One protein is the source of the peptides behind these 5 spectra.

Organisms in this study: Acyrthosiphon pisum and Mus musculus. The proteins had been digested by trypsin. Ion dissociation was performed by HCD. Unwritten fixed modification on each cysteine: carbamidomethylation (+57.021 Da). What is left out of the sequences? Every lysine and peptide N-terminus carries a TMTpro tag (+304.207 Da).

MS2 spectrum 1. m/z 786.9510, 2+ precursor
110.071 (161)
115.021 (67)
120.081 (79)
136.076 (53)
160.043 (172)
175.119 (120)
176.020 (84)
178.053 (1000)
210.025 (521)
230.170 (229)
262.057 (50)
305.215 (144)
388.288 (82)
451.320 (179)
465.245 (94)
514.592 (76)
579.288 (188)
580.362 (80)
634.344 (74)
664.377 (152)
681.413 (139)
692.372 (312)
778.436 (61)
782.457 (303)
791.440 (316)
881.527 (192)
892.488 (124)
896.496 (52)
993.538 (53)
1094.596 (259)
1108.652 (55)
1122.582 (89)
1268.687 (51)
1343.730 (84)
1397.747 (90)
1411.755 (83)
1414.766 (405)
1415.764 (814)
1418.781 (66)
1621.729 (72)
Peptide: CNIVTTEK - 99%
Peak identities:
  451.320 y1
  580.362 y2
  681.413 y3
  782.457 y4
  881.527 y5
  1108.652 y7
  465.245 b1
  579.288 b2
  692.372 b3
  791.440 b4
  892.488 b5
  993.538 b6
  1122.582 b7
  664.377 a3
  778.436 precursor-NH3^2+
  305.215 whole tag

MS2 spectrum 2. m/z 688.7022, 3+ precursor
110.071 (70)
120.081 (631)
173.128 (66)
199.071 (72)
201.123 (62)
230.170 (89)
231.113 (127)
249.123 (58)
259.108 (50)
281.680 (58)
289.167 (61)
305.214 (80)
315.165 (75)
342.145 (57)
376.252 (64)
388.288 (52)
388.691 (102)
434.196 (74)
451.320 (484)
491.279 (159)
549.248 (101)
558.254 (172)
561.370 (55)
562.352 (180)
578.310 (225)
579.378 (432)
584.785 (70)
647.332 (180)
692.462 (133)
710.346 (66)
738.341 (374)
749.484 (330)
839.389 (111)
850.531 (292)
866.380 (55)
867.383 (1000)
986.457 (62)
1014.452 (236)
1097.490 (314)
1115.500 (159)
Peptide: ADSCEFTVTGLQK - 99%
Peak identities:
  451.320 y1
  579.378 y2
  692.462 y3
  749.484 y4
  850.531 y5
  376.252 b1
  491.279 b2
  578.310 b3
  738.341 b4
  867.383 b5
  1014.452 b6
  1115.500 b7
  561.370 y2-H2O
  562.352 y2-NH3
  281.680 y2-NH3^2+
  1097.490 b7-H2O
  710.346 a4
  839.389 a5
  986.457 a6
  173.128 int TV-CO
  201.123 int TV
  231.113 int FT-H2O
  249.123 int FT
  120.081 imm. F
  305.214 whole tag

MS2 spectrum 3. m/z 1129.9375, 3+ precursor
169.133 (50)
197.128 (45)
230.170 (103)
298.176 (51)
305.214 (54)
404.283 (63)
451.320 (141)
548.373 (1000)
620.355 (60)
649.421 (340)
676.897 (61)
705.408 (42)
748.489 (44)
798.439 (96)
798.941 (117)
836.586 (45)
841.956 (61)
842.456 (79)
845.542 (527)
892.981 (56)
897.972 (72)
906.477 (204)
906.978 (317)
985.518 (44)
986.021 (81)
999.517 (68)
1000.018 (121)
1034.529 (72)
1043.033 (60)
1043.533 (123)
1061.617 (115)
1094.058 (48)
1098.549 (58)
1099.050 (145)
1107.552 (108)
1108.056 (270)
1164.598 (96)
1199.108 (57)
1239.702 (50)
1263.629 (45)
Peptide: VKCENLGGESEWSEISEPVTPK - 99%
Peak identities:
  451.320 y1
  548.373 y2
  649.421 y3
  748.489 y4
  845.542 y5
  1061.617 y7
  404.283 b1
  836.586 b2
  1239.702 b5
  620.355 b5^2+
  676.897 b6^2+
  705.408 b7^2+
  798.439 b9^2+
  841.956 b10^2+
  906.477 b11^2+
  999.517 b12^2+
  1043.033 b13^2+
  1107.552 b14^2+
  1034.529 b13-NH3^2+
  1098.549 b14-H2O^2+
  1099.050 b14-NH3^2+
  1199.108 b16-NH3^2+
  1263.629 b17-NH3^2+
  169.133 int PV-CO
  197.128 int PV
  298.176 int PVT
  305.214 whole tag
  798.941 b9^2+ isotope
  842.456 b10^2+ isotope
  906.978 b11^2+ isotope
  1000.018 b12^2+ isotope
  1043.533 b13^2+ isotope
  1108.056 b14^2+ isotope

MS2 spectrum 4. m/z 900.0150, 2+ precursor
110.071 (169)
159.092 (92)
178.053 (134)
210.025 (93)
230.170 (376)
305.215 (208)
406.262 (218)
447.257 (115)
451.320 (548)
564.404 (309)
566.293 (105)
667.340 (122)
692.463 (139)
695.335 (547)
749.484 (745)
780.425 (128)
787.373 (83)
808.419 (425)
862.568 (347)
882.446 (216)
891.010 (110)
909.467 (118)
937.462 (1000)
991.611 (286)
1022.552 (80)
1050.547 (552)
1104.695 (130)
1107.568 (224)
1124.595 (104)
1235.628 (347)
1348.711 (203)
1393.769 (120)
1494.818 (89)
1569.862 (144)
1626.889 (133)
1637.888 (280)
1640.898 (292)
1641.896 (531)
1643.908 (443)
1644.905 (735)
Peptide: TCEIEIGQLK - 99%
Peak identities:
  451.320 y1
  564.404 y2
  692.463 y3
  749.484 y4
  862.568 y5
  991.611 y6
  1104.695 y7
  1393.769 y9
  406.262 b1
  566.293 b2
  695.335 b3
  808.419 b4
  937.462 b5
  1050.547 b6
  1107.568 b7
  1235.628 b8
  1348.711 b9
  667.340 a3
  780.425 a4
  909.467 a5
  1022.552 a6
  891.010 precursor-H2O^2+
  305.215 whole tag

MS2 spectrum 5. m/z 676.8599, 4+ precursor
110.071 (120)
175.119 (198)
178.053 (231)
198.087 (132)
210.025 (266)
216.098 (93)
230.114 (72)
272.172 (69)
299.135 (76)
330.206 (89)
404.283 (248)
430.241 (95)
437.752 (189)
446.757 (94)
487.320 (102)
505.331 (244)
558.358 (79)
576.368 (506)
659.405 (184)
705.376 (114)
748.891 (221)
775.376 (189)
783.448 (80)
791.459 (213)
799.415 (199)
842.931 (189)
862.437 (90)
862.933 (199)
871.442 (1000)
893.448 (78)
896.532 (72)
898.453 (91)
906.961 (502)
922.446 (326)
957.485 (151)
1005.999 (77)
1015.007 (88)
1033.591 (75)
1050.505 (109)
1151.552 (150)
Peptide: VTATNTAGSTSCQAHLQVERLR - 99%
Peak identities:
  175.119 y1
  705.376 y11^2+
  748.891 y12^2+
  799.415 y13^2+
  842.931 y14^2+
  871.442 y15^2+
  906.961 y16^2+
  957.485 y17^2+
  404.283 b1
  505.331 b2
  576.368 b3
  791.459 b5
  783.448 y6-NH3
  896.532 y7-NH3
  1033.591 y8-NH3
  862.437 y15-H2O^2+
  862.933 y15-NH3^2+
  898.453 y16-NH3^2+
  1005.999 y18-NH3^2+
  487.320 b2-H2O
  558.358 b3-H2O
  659.405 b4-H2O
  198.087 int TN-H2O
  216.098 int TN
  230.114 int TAG
  110.071 imm. H

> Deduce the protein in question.
Titin (Ttn, A2ASS6, Mus musculus).